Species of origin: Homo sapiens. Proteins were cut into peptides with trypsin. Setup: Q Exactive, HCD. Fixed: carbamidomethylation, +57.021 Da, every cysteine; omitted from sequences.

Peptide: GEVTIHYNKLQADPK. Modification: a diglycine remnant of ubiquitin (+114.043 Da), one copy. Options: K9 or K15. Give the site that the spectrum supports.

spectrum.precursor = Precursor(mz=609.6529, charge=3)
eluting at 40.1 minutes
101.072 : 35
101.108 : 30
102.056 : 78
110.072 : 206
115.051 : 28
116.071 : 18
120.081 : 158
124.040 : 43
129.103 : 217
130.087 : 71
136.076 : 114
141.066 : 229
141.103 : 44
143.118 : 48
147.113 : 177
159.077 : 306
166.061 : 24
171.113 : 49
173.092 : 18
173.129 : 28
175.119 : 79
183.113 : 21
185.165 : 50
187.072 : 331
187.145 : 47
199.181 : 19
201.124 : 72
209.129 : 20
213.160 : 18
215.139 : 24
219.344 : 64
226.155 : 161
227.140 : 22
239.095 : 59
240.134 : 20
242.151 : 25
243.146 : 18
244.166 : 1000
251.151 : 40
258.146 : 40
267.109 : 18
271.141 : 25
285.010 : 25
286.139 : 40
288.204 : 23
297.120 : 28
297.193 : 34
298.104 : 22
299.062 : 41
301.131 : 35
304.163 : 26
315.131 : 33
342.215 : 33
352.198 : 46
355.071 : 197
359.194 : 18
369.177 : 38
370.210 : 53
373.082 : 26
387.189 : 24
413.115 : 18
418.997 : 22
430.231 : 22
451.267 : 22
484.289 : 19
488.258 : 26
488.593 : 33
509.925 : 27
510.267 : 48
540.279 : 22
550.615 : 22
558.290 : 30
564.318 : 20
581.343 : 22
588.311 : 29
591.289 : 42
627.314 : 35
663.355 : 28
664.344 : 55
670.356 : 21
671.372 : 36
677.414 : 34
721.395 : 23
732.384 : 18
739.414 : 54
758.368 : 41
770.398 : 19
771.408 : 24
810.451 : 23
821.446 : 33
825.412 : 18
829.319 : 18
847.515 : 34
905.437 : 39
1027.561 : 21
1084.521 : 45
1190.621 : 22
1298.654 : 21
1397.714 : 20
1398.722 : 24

The ion evidence from y1+ at 147.113, y2+ at 244.166 and y6+ at 671.372 matches a modified K9 and not a modification on K15. The site is K9, and the peptide is written GEVTIHYNK(gg)LQADPK.

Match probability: 99%
Assignments:
101.072,imm(Q)
101.108,imm(K)
102.056,imm(E)
110.072,imm(H)
129.103,y1-H2O+
130.087,y1-NH3+
136.076,imm(Y)
147.113,y1+
159.077,a2+
173.129,internal VT-CO
183.113,internal VT-H2O
187.072,b2+
187.145,internal TI-CO
201.124,internal VT
215.139,internal TI
226.155,y2-H2O+
227.140,y2-NH3+
242.151,internal LQ
244.166,y2+
251.151,internal IH
258.146,a3+
286.139,b3+
301.131,internal HY
315.131,internal QAD
352.198,internal TIH
359.194,y3+
369.177,b4-H2O+
387.189,b4+
430.231,y4+
451.267,internal VTIH
484.289,internal K(gg)LQ
540.279,y5-H2O+
558.290,y5+
664.344,y10++
671.372,y6+
771.408,y12++
1027.561,y8+
1190.621,y9+
1397.714,b11+
1398.722,b11+ M+1